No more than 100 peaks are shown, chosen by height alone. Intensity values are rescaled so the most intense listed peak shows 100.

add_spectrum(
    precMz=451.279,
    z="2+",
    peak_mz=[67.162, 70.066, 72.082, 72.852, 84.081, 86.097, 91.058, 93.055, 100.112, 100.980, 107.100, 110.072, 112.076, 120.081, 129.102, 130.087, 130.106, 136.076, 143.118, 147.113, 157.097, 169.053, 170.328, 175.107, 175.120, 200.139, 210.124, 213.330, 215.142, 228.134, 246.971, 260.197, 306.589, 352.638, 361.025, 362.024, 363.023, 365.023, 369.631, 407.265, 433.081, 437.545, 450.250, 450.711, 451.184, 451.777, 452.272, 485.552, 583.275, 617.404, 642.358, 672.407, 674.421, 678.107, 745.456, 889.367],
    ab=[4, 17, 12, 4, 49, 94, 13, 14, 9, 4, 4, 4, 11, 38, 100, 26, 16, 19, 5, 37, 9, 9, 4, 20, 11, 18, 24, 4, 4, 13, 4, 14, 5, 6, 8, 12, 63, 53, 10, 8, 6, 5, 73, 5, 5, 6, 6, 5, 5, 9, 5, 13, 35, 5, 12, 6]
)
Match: [Formyl]-KAGPIFLK
Confidence: 85%
Theoretical neutral mass: 900.5433 Da
Bond coverage: 6 of 7
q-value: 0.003
Source protein: Predicted metalloprotease, contains C-terminal PDZ domain (SAMN05444388_105107, A0A1M5NS18)
Precursor neutral mass: 900.543 Da
Residues whose order the peaks leave open: P4-I5
Peaks accounted for: 70.066 P immonium | 84.081 K-NH3 immonium | 86.097 L/I immonium | 120.081 F immonium | 129.102 a1 | 130.087 y1-NH3 | 130.106 a1 M+1 | 147.113 y1 | 157.097 b1 | 200.139 a2 | 210.124 b2-H2O | 228.134 b2 | 260.197 y2 | 407.265 y3 | 617.404 y5 | 642.358 b6 | 674.421 y6 | 745.456 y7

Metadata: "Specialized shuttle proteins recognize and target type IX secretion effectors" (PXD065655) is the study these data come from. The biological source of the sample is Flavobacterium johnsoniae. Sample conditions: strain: CJ1827 (streptomycin-resistant derivative of ATCC 17061); material: cell lysate; medium: Casitone Yeast Extract (CYE); extract: anti-GFP co-immunoprecipitation after DSSO cross-linking. Protein cleavage by trypsin. The peptides were measured on Q Exactive Plus. The software merged each recognised isotope cluster into one peak at charge 1.